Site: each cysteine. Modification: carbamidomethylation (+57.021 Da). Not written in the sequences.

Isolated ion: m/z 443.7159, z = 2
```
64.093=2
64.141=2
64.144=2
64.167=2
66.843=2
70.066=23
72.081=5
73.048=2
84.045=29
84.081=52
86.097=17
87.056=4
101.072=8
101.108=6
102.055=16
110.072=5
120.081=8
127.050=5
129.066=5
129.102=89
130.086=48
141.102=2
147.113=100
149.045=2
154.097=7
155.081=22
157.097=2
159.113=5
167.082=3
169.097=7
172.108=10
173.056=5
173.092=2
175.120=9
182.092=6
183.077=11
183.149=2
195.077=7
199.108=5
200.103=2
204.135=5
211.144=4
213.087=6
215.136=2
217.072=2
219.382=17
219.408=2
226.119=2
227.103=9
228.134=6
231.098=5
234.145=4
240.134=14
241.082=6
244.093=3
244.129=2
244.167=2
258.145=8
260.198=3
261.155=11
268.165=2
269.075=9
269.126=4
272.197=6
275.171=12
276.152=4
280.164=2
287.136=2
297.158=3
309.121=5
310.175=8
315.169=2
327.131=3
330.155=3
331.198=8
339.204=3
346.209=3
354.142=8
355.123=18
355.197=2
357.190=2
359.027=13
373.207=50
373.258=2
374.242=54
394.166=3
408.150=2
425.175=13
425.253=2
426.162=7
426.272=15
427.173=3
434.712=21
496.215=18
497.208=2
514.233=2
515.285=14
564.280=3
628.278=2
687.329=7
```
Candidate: QAGDAAPEK (confidence 99%)
Modifications: none
Molecular formula: C36H59N11O15
Share of listed intensity explained: 60%
Bonds covered: 5 of 8
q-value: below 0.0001
From protein: Thioredoxin-related transmembrane protein 1 (Dmel\CG5554, A0A0B4LHC9)
Position in protein: 309-317
Protein's organism: Drosophila melanogaster
Measured neutral mass: 885.417 Da
Stretches of unproven order: Q1-A2, G3-D4
Assignments: 70.066 [immonium P], 84.045 [immonium E-H2O], 84.081 [immonium K-NH3], 101.072 [a1], 101.108 [immonium K], 102.055 [immonium E], 129.102 [y1-H2O], 130.086 [y1-NH3], 147.113 [y1], 172.108 [a2], 182.092 [b2-H2O], 183.077 [b2-NH3], 200.103 [b2], 240.134 [internal AAP], 244.093 [internal AGD], 258.145 [y5++], 276.152 [y2], 354.142 [b4-H2O], 355.123 [b4-NH3], 355.197 [y3-H2O], 373.207 [y3], 425.175 [b5-H2O], 426.162 [b5-NH3], 434.712 [prec-H2O++], 496.215 [b6-H2O], 497.208 [b6-NH3], 514.233 [b6], 515.285 [y5], 687.329 [y7]

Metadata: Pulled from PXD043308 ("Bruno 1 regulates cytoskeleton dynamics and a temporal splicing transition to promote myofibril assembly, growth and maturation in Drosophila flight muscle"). The material is from Drosophila melanogaster. Experimental condition: material: flight muscle. Proteins were digested with trypsin. These are HCD spectra acquired on Q Exactive HF.